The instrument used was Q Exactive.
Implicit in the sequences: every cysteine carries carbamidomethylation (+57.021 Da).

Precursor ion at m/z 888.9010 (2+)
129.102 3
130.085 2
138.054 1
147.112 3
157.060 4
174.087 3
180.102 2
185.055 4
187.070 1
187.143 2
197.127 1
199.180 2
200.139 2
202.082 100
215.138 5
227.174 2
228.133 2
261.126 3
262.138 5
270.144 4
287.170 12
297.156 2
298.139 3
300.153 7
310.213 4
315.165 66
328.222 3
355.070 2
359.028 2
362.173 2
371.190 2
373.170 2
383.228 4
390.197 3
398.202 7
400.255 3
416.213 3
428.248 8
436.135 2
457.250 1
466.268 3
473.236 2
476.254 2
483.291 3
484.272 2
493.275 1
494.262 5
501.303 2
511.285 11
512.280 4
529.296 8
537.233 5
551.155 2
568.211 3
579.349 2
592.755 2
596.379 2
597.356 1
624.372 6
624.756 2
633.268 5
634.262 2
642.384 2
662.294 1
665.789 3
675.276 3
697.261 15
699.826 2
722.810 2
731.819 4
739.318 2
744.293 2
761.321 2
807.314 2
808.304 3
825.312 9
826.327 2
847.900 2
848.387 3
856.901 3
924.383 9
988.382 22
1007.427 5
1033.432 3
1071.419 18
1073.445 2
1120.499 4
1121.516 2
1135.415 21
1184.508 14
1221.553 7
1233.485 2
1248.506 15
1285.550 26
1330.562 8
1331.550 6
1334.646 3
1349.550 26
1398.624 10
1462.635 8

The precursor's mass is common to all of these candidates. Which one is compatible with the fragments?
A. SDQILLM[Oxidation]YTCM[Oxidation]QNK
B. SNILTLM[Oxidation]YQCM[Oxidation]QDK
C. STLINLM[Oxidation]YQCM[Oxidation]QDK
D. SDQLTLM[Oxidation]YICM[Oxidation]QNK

The answer is B. Matched b and y ions: 1 for A, 20 for B, 13 for C and 1 for D.

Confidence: 99%
Peak labels:
y1	147.112
y2	262.138
y3	390.197
y4	537.233
y5	697.261
y6	825.312
y7	988.382
y8	1135.415
y8++	568.211
y9	1248.506
y9++	624.756
y10	1349.550
y10++	675.276
y11	1462.635
y11++	731.819
b2	202.082
b3	315.165
b4	428.248
b5	529.296
b6	642.384
y1-H2O	129.102
y1-NH3	130.085
y3-NH3	373.170
y4-CH4SO	473.236
y5-CH4SO	633.268
y6-CH4SO	761.321
y6-H2O	807.314
y7-CH4SO	924.383
y8-CH4SO	1071.419
y9-CH4SO	1184.508
y9-CH4SO++	592.755
y10-CH4SO	1285.550
y10-H2O	1331.550
y11-CH4SO	1398.624
y11-CH4SO++	699.826
y11-H2O++	722.810
b2-NH3	185.055
b3-H2O	297.156
b3-NH3	298.139
b5-H2O	511.285
b6-H2O	624.372
a2	174.087
a3	287.170
a4	400.255
a5	501.303
parent-CH4SO++	856.901
int LT-CO	187.143
int LT-H2O	197.127
int IL-CO	199.180
int NI-CO	200.139
int LT	215.138
int IL	227.174
int NI	228.133
int LM[Oxidation]	261.126
int ILT-H2O	310.213
int ILT	328.222
int TLM[Oxidation]	362.173
int QCM[Oxidation]	436.135
int CM[Oxidation]QD	551.155
b5-H2O iso1	512.280
y5-CH4SO iso1	634.262
y6 iso1	826.327